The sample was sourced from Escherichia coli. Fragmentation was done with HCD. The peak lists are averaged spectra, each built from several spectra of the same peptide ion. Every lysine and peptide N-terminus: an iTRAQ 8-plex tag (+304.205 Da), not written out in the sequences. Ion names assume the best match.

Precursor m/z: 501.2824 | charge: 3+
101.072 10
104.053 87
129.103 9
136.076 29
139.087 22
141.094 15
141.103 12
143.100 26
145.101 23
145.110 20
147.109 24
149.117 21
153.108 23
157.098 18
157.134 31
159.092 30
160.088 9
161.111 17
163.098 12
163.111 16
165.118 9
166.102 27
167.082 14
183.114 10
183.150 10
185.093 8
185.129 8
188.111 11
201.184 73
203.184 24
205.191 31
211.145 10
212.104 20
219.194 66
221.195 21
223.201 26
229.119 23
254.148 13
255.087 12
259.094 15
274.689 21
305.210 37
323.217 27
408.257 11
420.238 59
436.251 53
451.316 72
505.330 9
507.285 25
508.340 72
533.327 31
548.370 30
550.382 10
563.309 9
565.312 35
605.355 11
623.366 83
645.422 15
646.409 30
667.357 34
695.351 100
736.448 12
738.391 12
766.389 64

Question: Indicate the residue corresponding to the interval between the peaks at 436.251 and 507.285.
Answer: They sit 71.034 apart, and that matches alanine (A) (residue mass 71.037).

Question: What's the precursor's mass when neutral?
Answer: By the relation M = (m/z − 1.00728) × 3, M is 1500.825 Da.

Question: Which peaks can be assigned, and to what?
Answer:
104.053  imm(M)
305.210  intact tag
408.257  a1
436.251  b1
451.316  y1
507.285  b2
508.340  y2
605.355  y3-H2O
623.366  y3
667.357  a4
695.351  b4
736.448  y4
738.391  a5
766.389  b5

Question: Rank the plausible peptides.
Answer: MAGMAIDGK [99%]

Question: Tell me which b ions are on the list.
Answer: b1, b2, b4 and b5.

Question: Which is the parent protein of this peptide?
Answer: NADH-quinone oxidoreductase subunit I (nuoI, P0AFD6), residues 153 to 161.

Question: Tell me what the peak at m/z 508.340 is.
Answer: At m/z 508.340: y2, corresponding to the last 2 residues (GK), charge 1+.